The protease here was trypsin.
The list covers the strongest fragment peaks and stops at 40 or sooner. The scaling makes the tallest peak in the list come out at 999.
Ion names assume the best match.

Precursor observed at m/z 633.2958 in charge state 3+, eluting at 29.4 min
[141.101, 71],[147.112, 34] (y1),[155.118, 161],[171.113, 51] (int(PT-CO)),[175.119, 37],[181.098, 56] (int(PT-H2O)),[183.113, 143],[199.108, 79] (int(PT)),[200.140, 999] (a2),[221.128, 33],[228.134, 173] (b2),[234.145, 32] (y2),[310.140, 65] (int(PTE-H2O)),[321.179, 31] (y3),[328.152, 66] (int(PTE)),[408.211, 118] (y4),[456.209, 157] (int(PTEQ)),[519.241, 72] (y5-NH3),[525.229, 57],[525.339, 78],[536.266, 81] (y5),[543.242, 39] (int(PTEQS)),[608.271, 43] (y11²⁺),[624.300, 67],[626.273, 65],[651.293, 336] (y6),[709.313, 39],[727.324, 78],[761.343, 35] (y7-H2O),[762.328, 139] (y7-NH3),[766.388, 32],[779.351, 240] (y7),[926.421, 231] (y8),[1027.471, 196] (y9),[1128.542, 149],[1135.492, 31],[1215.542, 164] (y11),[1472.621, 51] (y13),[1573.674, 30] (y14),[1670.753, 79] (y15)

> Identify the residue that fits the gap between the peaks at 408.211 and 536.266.
Difference 128.055, in line with glutamine (Q) (residue mass 128.059).

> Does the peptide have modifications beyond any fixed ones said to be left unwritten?
No.

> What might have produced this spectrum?
1. NIPTEQSTTFQDQSSSK | 99%

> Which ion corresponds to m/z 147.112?
That's y1 at m/z 147.112, in other words the last residue (K), charge 1+.

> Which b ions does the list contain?
b2.